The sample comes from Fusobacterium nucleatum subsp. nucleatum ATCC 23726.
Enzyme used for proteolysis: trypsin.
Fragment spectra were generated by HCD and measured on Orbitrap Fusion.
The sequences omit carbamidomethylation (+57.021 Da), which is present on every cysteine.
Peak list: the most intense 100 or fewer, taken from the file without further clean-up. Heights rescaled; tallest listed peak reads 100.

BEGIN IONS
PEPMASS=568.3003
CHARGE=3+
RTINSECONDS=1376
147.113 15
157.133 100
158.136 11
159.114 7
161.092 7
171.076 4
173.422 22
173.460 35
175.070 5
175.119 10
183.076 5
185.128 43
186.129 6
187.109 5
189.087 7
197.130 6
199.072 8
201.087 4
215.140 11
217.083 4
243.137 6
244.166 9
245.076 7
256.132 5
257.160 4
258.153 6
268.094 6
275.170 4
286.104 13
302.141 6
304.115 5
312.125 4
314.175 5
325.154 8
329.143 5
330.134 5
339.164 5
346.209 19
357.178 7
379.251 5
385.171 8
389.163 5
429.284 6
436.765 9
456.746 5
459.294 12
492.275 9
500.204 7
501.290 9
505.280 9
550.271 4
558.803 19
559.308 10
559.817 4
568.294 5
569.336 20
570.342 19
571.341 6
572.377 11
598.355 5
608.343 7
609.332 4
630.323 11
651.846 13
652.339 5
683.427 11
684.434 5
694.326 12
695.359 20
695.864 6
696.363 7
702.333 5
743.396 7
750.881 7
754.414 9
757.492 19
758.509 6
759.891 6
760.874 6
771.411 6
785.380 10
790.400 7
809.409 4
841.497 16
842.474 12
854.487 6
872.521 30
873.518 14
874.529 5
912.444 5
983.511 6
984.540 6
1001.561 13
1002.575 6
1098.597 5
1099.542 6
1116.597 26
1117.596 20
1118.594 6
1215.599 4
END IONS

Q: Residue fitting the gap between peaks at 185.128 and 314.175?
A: It works out to 129.047, which fits glutamate (E) (residue mass 129.043).

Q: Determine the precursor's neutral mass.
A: In daltons, 1701.879, from (m/z − 1.00728) × 3.

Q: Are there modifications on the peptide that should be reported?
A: Yes, the peptide bears deamidation on N9.

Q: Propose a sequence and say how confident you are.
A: {"ALESSVDEN[Deamidated]GKLIAQK": "near certain"}

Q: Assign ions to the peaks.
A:
147.11	y1+
157.13	a2+
158.14	a2+ iso1
159.11	SV-CO internal
175.07	SS internal
185.13	b2+
187.11	SV internal
189.09	ES-CO internal
199.07	ES-H2O internal
217.08	ES internal
245.08	DE internal
257.16	y2-H2O+
275.17	y2+
286.10	ESS-H2O internal
304.12	ESS internal
314.18	b3+
346.21	y3+
379.25	y7++
436.77	y8++
459.29	y4+
492.28	y9-H2O++
501.29	y9++
558.80	y10++
559.31	y10++ iso1
572.38	y5+
608.34	y11++
651.85	y12++
695.36	y13++
695.86	y13++ iso1
696.36	y13++ iso2
702.33	b7+
750.88	y14-H2O++
757.49	y7+
759.89	y14++
872.52	y8+
873.52	y8+ iso1
874.53	y8+ iso2
984.54	y9-NH3+
1001.56	y9+
1098.60	y10-H2O+
1099.54	y10-NH3+
1116.60	y10+
1117.60	y10+ iso1
1118.59	y10+ iso2